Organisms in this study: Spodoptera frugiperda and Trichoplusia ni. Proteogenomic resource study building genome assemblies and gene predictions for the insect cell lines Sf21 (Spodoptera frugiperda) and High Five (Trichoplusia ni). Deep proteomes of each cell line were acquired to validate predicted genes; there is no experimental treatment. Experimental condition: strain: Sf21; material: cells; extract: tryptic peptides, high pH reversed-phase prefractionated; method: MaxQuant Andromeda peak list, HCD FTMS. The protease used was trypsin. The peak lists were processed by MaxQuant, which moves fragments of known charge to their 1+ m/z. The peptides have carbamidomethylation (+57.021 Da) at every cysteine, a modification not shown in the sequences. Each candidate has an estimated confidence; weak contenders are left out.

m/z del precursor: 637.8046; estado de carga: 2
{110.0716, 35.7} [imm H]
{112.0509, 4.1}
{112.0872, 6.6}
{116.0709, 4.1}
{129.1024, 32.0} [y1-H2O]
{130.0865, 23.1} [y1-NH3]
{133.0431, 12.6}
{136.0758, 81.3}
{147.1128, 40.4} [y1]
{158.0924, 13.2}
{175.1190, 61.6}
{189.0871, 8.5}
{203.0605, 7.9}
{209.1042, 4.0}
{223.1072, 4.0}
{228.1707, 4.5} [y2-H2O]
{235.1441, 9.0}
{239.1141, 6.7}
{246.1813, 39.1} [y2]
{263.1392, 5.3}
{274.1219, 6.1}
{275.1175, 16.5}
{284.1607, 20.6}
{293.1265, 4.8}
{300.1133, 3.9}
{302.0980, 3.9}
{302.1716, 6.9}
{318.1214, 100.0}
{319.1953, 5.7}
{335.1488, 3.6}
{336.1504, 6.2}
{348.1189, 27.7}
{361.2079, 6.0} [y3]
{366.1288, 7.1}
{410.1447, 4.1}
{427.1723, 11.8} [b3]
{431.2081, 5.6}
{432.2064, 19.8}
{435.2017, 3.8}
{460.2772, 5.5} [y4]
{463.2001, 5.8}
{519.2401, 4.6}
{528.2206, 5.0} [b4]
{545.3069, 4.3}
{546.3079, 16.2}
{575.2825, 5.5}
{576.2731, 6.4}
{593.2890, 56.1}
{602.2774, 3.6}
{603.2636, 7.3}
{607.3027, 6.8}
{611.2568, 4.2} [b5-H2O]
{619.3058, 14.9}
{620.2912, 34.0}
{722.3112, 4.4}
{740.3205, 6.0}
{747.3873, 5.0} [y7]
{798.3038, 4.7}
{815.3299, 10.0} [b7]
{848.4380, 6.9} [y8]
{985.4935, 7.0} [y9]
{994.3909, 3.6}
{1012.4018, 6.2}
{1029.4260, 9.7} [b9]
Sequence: W[Dioxidation]AHTTADVDVK, probability 85%; alternatively none of these, probability 15%
PTMs: dioxidation on W1; Elemental formula: C55H83N15O20; Precursor mass error: +0.6 ppm; Matched intensity: 27%; Order not shown by the fragments: W1-A2, T5-D7